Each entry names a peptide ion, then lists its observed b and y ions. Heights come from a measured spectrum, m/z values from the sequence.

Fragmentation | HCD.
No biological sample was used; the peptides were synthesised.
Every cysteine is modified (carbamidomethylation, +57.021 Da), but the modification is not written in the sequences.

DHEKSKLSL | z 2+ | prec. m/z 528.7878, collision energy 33
* [110.071,10] <imm H>
* [132.102,12] <y1>
* [219.134,53] <y2>
* [253.093,100] <b2>
* [332.218,4] <y3>
* [363.182,7] <b6++>
* [382.136,33] <b3>
* [419.725,31] <b7++>
* [460.313,6] <y4>
* [463.241,34] <b8++>
* [471.274,51] <y8++>
* [510.231,8] <b4>
* [547.345,11] <y5>
* [597.263,8] <b5>
* [675.440,26] <y6>
* [725.358,13] <b6>
* [804.483,36] <y7>
* [838.442,16] <b7>
* [925.474,3] <b8>

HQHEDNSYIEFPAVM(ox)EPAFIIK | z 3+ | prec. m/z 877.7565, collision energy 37
* [147.113,31] <y1>
* [260.197,26] <y2>
* [266.125,13] <b2>
* [324.130,10] <b5++>
* [373.281,17] <y3>
* [381.152,29] <b6++>
* [424.668,100] <b7++>
* [506.199,43] <b8++>
* [520.349,9] <y4>
* [532.226,13] <b4>
* [562.741,14] <b9++>
* [591.386,6] <y5>
* [616.341,10] <y11++>
* [627.263,25] <b10++>
* [647.253,11] <b5>
* [688.439,67] <y6>
* [761.296,17] <b6>
* [817.482,15] <y7>
* [848.328,44] <b7>
* [964.517,18] <y8>
* [1011.391,55] <b8>
* [1063.586,9] <y9>
* [1124.476,19] <b9>
* [1134.623,7] <y10>
* [1231.676,21] <y11>
* [1253.518,23] <b10>
* [1400.587,9] <b11>

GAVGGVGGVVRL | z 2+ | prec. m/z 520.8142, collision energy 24
* [129.066,4] <b2>
* [132.102,1] <y1>
* [228.134,22] <b3>
* [285.156,14] <b4>
* [288.203,8] <y2>
* [300.695,1] <y6++>
* [342.177,17] <b5>
* [350.229,1] <y7++>
* [378.740,1] <y8++>
* [387.271,8] <y3>
* [407.251,5] <y9++>
* [441.246,26] <b6>
* [455.267,7] <b11++>
* [456.785,39] <y10++>
* [486.340,4] <y4>
* [492.303,2] <y11++>
* [498.267,5] <b7>
* [543.361,20] <y5>
* [555.289,1] <b8>
* [600.383,100] <y6>
* [654.357,3] <b9>
* [699.451,14] <y7>
* [753.425,2] <b10>
* [756.473,28] <y8>
* [813.494,75] <y9>
* [909.526,1] <b11>
* [912.562,4] <y10>

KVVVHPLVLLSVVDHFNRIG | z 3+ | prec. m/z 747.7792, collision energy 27
* [189.123,7] <y2>
* [228.171,9] <b2>
* [327.239,17] <b3>
* [372.201,27] <y6++>
* [426.307,16] <b4>
* [429.714,13] <y7++>
* [436.789,14] <b8++>
* [479.249,14] <y8++>
* [493.331,17] <b9++>
* [528.783,8] <y9++>
* [549.874,14] <b10++>
* [563.366,37] <b5>
* [572.299,12] <y10++>
* [593.390,16] <b11++>
* [606.336,19] <y5>
* [734.917,10] <y13++>
* [743.395,20] <y6>
* [749.971,7] <b14++>
* [839.986,100] <y15++>
* [858.422,27] <y7>
* [908.515,54] <y16++>
* [957.490,28] <y8>
* [958.049,23] <y17++>
* [1007.583,39] <y18++>
* [1057.118,12] <y19++>
* [1143.591,15] <y10>

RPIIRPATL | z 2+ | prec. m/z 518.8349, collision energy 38
* [132.102,15] <y1>
* [233.150,29] <y2>
* [240.668,1] <b4++>
* [254.161,7] <b2>
* [304.187,1] <y3>
* [318.719,21] <b5++>
* [367.245,22] <b3>
* [392.258,1] <y7++>
* [401.239,17] <y4>
* [402.764,8] <b7++>
* [440.784,19] <y8++>
* [453.288,19] <b8++>
* [480.329,37] <b4>
* [557.341,11] <y5>
* [636.430,3] <b5>
* [670.425,28] <y6>
* [733.483,1] <b6>
* [783.509,21] <y7>
* [880.561,100] <y8>

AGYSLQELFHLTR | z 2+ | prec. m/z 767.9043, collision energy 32
* [129.066,5] <b2>
* [175.119,19] <y1>
* [276.167,20] <y2>
* [292.129,15] <b3>
* [379.161,18] <b4>
* [389.251,24] <y3>
* [492.245,7] <b5>
* [522.285,5] <y8++>
* [526.310,53] <y4>
* [578.827,11] <y9++>
* [620.304,4] <b6>
* [622.343,19] <y10++>
* [673.378,58] <y5>
* [703.875,6] <y11++>
* [732.386,5] <y12++>
* [749.346,4] <b7>
* [786.462,48] <y6>
* [862.430,5] <b8>
* [915.505,75] <y7>
* [1009.499,5] <b9>
* [1043.563,100] <y8>
* [1146.558,4] <b10>
* [1156.647,35] <y9>
* [1243.679,30] <y10>
* [1259.642,3] <b11>
* [1360.690,3] <b12>

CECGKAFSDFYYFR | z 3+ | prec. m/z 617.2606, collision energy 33
* [175.119,26] <y1>
* [243.129,2] <y3++>
* [290.081,32] <b2>
* [318.117,1] <b5++>
* [322.187,27] <y2>
* [324.661,3] <y4++>
* [353.636,3] <b6++>
* [427.170,3] <b7++>
* [450.111,16] <b3>
* [470.686,2] <b8++>
* [485.251,89] <y3>
* [507.133,5] <b4>
* [528.200,12] <b9++>
* [648.314,100] <y4>
* [672.325,5] <y10++>
* [700.835,5] <y11++>
* [706.265,12] <b6>
* [780.851,18] <y12++>
* [795.382,61] <y5>
* [845.372,3] <y13++>
* [853.333,3] <b7>
* [910.409,34] <y6>
* [940.365,1] <b8>
* [997.441,44] <y7>
* [1055.392,9] <b9>
* [1144.510,22] <y8>
* [1202.460,3] <b10>
* [1215.547,21] <y9>
* [1343.642,1] <y10>
* [1400.663,1] <y11>